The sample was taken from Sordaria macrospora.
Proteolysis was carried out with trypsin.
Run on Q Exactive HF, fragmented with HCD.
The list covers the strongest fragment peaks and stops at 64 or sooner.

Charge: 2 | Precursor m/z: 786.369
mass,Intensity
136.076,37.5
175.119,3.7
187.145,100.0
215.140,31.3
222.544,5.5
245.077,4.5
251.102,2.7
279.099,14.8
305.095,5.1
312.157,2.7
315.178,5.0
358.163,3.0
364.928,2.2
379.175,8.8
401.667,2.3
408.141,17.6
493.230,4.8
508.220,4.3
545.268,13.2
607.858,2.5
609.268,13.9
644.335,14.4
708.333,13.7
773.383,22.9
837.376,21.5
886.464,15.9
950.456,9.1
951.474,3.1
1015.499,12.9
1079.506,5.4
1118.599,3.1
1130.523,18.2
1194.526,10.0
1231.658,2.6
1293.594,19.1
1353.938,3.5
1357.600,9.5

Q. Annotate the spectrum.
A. y1 at 175.119; y3 at 379.175; y4 at 508.220; y5 at 609.268; y6 at 708.333; y7 at 837.376; y8 at 950.456; y9 at 1079.506; y10 at 1194.526; y11 at 1357.600; b2 at 215.140; b4 at 493.230; y3-CH4SO at 315.178; y5-CH4SO at 545.268; y6-CH4SO at 644.335; y7-CH4SO at 773.383; y8-CH4SO at 886.464; y11-CH4SO at 1293.594; a2 at 187.145; int. DE at 245.077; int. YD-CO at 251.102; int. YD at 279.099; int. DEL at 358.163; int. YDE at 408.141; imm(Y) at 136.076

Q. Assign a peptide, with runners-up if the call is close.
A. TLYDELEVTEGM(+15.99)R
Probability correct: 0.99
Other candidates: n/a